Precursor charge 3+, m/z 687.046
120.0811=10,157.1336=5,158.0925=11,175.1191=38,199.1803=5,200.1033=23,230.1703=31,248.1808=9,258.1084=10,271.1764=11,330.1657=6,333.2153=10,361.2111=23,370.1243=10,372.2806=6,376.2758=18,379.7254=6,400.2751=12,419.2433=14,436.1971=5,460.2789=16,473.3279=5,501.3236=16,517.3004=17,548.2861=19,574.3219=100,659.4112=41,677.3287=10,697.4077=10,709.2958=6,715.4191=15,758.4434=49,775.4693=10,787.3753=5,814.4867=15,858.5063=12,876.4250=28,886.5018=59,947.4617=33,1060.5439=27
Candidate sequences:
- (tmt)-MVGGIAQIIAAQEEMLR (very strong)
Calculated monoisotopic mass: 2058.1169 Da
Share of listed intensity explained: 73%
Backbone bonds with an ion: 13 of 16
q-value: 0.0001
Observed mass: 2058.116 Da
Order not fixed by the main ion series: I5-A6, A11-Q12, M15-L16
Fragment annotation:
| m/z | ion |
|---|---|
| 158.0925 | y1-NH3 |
| 175.1191 | y1 |
| 200.1033 | internal AQ |
| 230.1703 | tag ion |
| 258.1084 | internal QE |
| 271.1764 | y2-NH3 |
| 330.1657 | y5-H2O++ |
| 333.2153 | a1 |
| 361.2111 | b1 |
| 419.2433 | y3 |
| 460.2789 | b2 |
| 517.3004 | b3 |
| 548.2861 | y4 |
| 574.3219 | b4 |
| 677.3287 | y5 |
| 758.4434 | b6 |
| 787.3753 | y6-H2O |
| 858.5063 | a7 |
| 876.4250 | y7 |
| 886.5018 | b7 |
| 947.4617 | y8 |
| 1060.5439 | y9 |

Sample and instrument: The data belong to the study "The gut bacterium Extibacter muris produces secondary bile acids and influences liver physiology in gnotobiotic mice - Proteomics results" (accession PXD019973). Derived from Mus musculus. Sample conditions: material: liver. Proteolytic enzyme: trypsin. Instrument: Q Exactive HF.